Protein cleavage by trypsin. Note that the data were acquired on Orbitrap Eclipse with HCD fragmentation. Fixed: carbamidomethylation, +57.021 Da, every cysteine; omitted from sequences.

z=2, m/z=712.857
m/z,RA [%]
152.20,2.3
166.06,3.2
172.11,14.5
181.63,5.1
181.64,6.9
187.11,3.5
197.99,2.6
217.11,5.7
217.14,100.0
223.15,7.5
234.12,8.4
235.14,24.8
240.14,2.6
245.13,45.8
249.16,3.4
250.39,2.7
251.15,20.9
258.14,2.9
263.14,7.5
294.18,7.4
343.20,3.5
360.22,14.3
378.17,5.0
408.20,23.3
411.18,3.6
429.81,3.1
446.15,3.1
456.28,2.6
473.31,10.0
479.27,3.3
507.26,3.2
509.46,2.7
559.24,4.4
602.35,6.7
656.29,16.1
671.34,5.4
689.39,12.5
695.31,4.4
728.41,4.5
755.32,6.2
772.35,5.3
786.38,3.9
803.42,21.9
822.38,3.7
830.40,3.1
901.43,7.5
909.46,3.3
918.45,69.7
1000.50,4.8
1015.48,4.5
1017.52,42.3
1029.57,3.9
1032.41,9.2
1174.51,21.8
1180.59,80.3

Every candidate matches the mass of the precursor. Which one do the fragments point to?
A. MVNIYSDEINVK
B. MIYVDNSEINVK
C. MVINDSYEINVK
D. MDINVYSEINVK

The answer is B, MIYVDNSEINVK. A count of matched b and y ions gives 3 for A, 11 for B, 3 for C and 4 for D.

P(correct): 99%
Fragment assignments: {"a2": 217.14, "y10": 1180.59, "y8": 918.45, "b2": 245.13, "y9": 1017.52, "internal-YV-CO": 235.14, "b3": 408.20, "y7": 803.42, "y3": 360.22, "y6": 689.39, "y4": 473.31, "y8-NH3": 901.43, "internal-YV": 263.14, "y5": 602.35, "internal-YVD": 378.17, "y9-NH3": 1000.50, "y3-NH3": 343.20, "b4": 507.26, "internal-DNSE": 446.15, "y4-NH3": 456.28}
Probable second peptide in the scan: LHCDIDYDVFK, charge 2, m/z 712.83; its peaks: b2 251.15, y2 294.18, b3 411.18, y5 671.34, b8 1032.41, y9 1174.51